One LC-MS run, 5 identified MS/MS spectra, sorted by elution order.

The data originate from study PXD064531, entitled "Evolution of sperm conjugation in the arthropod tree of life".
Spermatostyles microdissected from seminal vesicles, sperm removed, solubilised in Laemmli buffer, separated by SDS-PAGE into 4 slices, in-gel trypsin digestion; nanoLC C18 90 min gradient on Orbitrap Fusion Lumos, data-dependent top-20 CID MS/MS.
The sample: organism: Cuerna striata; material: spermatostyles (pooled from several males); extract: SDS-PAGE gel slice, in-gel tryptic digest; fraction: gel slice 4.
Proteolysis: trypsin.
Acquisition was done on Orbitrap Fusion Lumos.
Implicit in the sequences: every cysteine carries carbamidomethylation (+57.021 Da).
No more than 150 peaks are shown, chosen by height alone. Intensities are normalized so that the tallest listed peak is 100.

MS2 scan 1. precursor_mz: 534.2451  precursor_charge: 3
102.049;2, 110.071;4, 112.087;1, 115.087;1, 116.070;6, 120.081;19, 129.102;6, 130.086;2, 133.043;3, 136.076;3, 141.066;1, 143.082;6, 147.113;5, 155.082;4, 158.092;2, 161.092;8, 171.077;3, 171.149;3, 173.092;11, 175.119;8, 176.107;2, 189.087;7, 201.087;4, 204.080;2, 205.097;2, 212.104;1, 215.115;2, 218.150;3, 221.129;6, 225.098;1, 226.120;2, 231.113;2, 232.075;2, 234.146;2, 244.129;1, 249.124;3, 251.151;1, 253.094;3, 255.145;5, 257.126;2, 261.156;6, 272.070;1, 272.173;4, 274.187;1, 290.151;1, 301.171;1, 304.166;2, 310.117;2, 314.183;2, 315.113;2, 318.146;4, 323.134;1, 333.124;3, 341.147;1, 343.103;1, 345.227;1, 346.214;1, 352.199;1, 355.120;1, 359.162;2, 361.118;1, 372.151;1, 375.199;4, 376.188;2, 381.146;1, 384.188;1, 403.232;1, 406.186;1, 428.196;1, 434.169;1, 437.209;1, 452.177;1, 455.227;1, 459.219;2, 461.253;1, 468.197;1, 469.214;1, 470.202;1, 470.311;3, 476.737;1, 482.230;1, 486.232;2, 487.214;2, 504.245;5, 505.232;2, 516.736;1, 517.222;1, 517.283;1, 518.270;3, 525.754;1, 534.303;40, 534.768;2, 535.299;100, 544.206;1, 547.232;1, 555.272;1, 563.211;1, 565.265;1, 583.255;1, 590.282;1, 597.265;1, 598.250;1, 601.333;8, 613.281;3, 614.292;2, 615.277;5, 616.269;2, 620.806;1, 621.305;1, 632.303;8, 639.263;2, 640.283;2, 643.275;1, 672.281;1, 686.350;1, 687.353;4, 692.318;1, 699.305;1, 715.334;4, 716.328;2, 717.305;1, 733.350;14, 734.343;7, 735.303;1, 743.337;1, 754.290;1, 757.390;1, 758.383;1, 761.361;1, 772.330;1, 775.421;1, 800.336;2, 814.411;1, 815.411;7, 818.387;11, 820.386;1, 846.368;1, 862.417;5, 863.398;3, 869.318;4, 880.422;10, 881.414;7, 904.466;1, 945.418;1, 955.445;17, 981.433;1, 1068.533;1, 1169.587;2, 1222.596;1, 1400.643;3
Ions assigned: {"147.113": "y1", "218.150": "y2", "346.214": "y3", "403.232": "y4", "601.333": "y6", "301.171": "y6++", "761.361": "y7", "818.387": "y8", "955.445": "y9", "1068.533": "y10", "1169.587": "y11", "620.806": "y12++", "1400.643": "y13", "201.087": "b2", "361.118": "b3", "129.102": "y1-H2O", "130.086": "y1-NH3", "244.129": "y5-NH3++", "469.214": "y9-H2O++", "1222.596": "y12-H2O", "692.318": "y13-NH3++", "173.092": "a2", "333.124": "a3", "257.126": "internal GQA", "315.113": "internal GCP", "352.199": "internal TLH", "355.120": "internal HGC", "384.188": "internal PTGQ", "455.227": "internal PTGQA", "110.071": "imm(H)", "133.043": "imm(C(cam))"}
Interpretation: AECATLHGCPTGQAK
Match probability: 0.99
Calculated mass: 1599.7134 Da; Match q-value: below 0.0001; Neutral mass: 1599.713 Da
Likely interfering peptide: STFTQENNK (2+), giving b2 189.087, y2 261.156, y3 375.199, y4 504.245, b5 565.265, y5 632.303, y6 733.350, y7 880.422

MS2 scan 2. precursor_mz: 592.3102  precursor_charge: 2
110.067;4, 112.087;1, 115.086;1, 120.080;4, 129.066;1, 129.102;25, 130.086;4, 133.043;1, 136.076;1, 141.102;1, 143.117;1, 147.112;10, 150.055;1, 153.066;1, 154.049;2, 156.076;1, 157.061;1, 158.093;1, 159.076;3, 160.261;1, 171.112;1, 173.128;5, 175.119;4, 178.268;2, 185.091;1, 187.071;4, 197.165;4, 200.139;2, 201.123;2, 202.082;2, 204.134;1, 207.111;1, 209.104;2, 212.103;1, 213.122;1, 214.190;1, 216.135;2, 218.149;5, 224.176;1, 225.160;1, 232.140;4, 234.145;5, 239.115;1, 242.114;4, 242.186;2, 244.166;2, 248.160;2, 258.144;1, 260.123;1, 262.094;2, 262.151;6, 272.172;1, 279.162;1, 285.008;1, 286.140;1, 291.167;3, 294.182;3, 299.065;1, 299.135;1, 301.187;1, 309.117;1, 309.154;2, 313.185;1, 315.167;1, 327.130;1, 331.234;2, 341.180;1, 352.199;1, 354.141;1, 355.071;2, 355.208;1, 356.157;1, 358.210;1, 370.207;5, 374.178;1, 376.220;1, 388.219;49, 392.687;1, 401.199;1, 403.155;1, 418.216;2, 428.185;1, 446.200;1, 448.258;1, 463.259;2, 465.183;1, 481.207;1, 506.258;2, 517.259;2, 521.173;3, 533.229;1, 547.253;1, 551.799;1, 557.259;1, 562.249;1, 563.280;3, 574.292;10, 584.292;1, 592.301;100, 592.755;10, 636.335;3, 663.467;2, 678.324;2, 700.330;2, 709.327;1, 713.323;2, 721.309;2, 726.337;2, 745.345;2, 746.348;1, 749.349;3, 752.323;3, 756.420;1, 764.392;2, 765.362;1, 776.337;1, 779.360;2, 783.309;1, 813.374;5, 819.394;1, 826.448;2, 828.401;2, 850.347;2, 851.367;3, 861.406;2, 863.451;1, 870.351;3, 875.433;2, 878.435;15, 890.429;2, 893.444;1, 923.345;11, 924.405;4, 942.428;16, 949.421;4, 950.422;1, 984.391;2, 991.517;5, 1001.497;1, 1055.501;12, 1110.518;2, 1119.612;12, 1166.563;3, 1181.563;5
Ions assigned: {"147.112": "y1", "294.182": "y2", "700.330": "y6", "828.401": "y7", "942.428": "y8", "1055.501": "y9", "242.186": "b2", "819.394": "b7", "890.429": "b8", "129.102": "y1-H2O", "130.086": "y1-NH3", "636.335": "y6-CH4SO", "764.392": "y7-CH4SO", "878.435": "y8-CH4SO", "924.405": "y8-H2O", "991.517": "y9-CH4SO", "224.176": "b2-H2O", "225.160": "b2-NH3", "401.199": "b7-H2O++", "214.190": "a2", "120.080": "imm(F)"}
Interpretation: KINQSTM(ox)AFK
Match probability: 0.99
Calculated mass: 1182.6067 Da; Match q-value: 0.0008; Neutral mass: 1182.606 Da

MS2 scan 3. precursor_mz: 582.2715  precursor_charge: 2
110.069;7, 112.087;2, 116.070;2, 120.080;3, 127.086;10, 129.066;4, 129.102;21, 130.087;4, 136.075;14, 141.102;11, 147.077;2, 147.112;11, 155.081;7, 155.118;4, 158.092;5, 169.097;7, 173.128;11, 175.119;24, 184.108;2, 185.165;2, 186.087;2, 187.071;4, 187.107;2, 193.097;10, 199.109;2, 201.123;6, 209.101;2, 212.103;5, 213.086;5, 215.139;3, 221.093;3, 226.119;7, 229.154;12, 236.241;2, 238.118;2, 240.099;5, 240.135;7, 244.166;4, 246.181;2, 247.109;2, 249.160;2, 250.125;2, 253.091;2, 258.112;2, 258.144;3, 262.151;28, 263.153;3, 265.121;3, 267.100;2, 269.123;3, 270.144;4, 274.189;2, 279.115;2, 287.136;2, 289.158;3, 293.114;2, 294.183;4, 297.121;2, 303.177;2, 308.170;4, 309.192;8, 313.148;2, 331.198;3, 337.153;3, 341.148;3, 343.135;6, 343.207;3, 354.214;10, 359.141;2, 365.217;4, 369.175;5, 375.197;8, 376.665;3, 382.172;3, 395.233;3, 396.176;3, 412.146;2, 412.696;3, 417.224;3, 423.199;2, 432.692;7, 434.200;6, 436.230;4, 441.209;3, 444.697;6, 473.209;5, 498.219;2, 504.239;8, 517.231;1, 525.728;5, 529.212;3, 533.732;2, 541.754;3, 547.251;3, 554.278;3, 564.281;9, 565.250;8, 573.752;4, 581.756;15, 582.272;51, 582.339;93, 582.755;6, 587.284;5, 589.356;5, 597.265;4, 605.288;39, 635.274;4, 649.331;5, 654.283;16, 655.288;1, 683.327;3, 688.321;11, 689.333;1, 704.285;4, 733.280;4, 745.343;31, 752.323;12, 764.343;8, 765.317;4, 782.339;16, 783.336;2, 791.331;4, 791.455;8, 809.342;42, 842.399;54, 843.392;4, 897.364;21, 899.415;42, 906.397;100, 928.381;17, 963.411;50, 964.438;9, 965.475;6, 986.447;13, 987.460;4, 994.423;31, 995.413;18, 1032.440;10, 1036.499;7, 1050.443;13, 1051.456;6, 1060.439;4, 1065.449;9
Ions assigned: {"175.119": "y1", "375.197": "y3", "504.239": "y4", "605.288": "y5", "752.323": "y6", "376.665": "y6++", "809.342": "y7", "906.397": "y8", "963.411": "y9", "1050.443": "y10", "525.728": "y10++", "201.123": "b2", "258.144": "b3", "158.092": "y1-NH3", "287.136": "y2-NH3", "688.321": "y6-CH4SO", "745.343": "y7-CH4SO", "791.331": "y7-H2O", "842.399": "y8-CH4SO", "444.697": "y8-H2O++", "899.415": "y9-CH4SO", "473.209": "y9-H2O++", "986.447": "y10-CH4SO", "1032.440": "y10-H2O", "240.135": "b3-H2O", "173.128": "a2", "573.752": "precursor-NH3++", "582.272": "precursor++", "212.103": "internal GPG", "112.087": "imm(R-NH3)", "1051.456": "y10 M+1"}
Interpretation: LSGPGM(ox)TEAER
Match probability: 0.99
Calculated mass: 1162.5288 Da; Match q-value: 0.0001; Neutral mass: 1162.528 Da

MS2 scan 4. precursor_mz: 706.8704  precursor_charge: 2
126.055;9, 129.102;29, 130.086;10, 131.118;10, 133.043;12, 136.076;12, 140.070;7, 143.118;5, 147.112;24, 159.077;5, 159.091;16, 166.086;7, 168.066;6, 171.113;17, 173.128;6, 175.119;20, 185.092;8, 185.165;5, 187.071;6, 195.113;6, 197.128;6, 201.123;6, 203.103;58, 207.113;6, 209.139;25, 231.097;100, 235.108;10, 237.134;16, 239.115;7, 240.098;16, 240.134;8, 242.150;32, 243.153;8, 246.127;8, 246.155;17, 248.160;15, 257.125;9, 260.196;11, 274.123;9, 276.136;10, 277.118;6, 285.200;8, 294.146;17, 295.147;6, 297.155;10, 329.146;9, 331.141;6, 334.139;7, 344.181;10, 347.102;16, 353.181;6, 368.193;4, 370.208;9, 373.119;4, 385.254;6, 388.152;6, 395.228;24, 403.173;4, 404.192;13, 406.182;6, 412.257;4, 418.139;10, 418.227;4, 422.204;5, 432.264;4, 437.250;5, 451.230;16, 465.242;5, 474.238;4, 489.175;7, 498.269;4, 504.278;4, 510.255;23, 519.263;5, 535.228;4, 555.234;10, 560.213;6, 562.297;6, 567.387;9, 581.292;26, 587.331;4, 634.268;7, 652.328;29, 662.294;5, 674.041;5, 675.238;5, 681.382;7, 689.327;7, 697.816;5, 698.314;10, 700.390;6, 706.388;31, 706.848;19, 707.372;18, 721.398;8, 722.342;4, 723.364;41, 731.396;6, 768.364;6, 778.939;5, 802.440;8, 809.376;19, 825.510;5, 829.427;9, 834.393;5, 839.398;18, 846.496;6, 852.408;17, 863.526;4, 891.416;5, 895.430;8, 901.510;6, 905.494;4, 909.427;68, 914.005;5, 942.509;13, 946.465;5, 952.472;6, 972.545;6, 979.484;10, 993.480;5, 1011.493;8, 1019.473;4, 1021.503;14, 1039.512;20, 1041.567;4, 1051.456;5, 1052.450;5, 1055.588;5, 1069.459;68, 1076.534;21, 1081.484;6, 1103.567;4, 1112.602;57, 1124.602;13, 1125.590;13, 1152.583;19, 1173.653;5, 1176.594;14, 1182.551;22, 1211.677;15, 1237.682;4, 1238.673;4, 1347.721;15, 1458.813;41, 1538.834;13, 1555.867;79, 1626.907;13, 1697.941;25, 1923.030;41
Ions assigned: {"175.119": "y1", "246.155": "y2", "731.396": "y7", "802.440": "y8", "901.510": "y9", "972.545": "y10", "1176.594": "y12", "237.134": "b2", "1055.588": "y11-CH4SO", "1112.602": "y12-CH4SO", "1211.677": "y13-CH4SO", "209.139": "a2"}
Interpretation: HVGM(ox)AVAGLISDAR
Match probability: 0.90
Calculated mass: 1411.7242 Da; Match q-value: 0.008; Neutral mass: 1411.726 Da

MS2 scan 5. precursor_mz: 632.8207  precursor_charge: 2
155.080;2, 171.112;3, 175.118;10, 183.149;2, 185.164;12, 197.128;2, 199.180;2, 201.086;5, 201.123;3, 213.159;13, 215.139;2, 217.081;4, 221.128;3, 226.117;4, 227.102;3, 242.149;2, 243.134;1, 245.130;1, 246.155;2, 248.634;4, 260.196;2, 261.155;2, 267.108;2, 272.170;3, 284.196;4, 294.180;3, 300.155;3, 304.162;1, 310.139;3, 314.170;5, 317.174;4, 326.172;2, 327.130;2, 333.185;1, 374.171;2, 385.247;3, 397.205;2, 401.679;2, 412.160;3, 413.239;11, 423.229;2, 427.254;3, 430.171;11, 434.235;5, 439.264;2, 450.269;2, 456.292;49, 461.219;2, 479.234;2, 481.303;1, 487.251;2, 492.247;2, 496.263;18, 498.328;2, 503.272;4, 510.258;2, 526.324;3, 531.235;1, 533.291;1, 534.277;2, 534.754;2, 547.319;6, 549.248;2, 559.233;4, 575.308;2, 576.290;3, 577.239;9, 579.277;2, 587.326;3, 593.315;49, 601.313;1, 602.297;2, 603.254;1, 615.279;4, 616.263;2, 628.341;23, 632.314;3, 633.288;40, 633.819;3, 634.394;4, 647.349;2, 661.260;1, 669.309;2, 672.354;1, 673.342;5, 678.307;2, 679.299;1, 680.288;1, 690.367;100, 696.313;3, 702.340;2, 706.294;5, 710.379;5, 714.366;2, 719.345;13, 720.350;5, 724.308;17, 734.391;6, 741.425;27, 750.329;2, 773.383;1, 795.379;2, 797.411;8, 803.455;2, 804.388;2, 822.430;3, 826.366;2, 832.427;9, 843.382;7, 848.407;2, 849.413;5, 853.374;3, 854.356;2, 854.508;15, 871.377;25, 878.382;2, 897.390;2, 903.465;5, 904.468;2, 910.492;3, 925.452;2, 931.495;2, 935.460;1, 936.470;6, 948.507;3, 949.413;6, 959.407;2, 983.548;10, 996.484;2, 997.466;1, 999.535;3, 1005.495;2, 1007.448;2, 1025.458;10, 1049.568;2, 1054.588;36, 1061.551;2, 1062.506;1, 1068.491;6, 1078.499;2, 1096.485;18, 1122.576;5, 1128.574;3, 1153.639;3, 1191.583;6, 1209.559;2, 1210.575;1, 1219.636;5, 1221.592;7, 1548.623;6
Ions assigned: {"175.118": "y1", "272.170": "y2", "385.247": "y3", "456.292": "y4", "587.326": "y5", "734.391": "y6", "935.460": "y8", "217.081": "b2", "531.235": "b5", "678.307": "b6", "439.264": "y4-NH3", "804.388": "y7-NH3"}
Interpretation: SELNSFMALPR
Match probability: 0.90
Calculated mass: 1263.6282 Da; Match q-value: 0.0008; Neutral mass: 1263.627 Da